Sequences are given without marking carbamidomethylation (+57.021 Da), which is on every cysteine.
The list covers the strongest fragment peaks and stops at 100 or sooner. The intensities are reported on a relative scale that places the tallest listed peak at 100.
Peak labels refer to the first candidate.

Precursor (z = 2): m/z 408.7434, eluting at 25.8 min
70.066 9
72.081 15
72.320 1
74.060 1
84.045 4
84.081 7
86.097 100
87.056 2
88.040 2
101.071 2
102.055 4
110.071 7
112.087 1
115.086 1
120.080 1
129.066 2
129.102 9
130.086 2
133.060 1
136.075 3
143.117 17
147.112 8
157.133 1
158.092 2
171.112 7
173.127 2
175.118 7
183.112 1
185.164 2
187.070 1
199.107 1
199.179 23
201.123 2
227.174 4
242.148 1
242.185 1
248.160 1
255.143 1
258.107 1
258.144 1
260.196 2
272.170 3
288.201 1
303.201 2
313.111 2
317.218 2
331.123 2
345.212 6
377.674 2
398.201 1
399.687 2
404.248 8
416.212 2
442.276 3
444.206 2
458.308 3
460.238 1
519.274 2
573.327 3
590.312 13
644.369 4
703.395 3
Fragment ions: 147.11 -> y1, 260.20 -> y2, 317.22 -> y3, 404.25 -> y4, 519.27 -> y5, 590.31 -> y6, 703.40 -> y7, 227.17 -> b2, 129.10 -> y1-H2O, 130.09 -> y1-NH3, 242.19 -> y2-H2O, 199.18 -> a2, 143.12 -> internal GL-CO, 171.11 -> internal GL, 187.07 -> internal AD, 258.14 -> internal SGL, 331.12 -> internal ADSG, 84.08 -> imm K-NH3, 86.10 -> imm L/I, 88.04 -> imm D
ID: LLADSGLK
Probability correct: 0.99
Mods: none | Mass error: -3.7 ppm | Explained intensity: 66% | Bonds covered: 7 of 7 | Protein match: Succinate--CoA ligase [ADP-forming] subunit beta (sucC, A0A0K2G945) | Protein's organism: Nitrospira moscoviensis

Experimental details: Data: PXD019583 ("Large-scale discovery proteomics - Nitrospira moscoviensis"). Species sampled: Nitrospira moscoviensis. Conditions of this sample: run type: fraction series; strain: M-1; genome: NZ_CP011801.1; material: cells; medium: NOB mineral salts medium with nitrite; setting: membrane bioreactor, steady state; extract: soluble protein fraction, high pH reversed-phase fractionated; fraction: high pH fraction 3. The peptides come from proteins digested with trypsin. MS instrument: Q Exactive.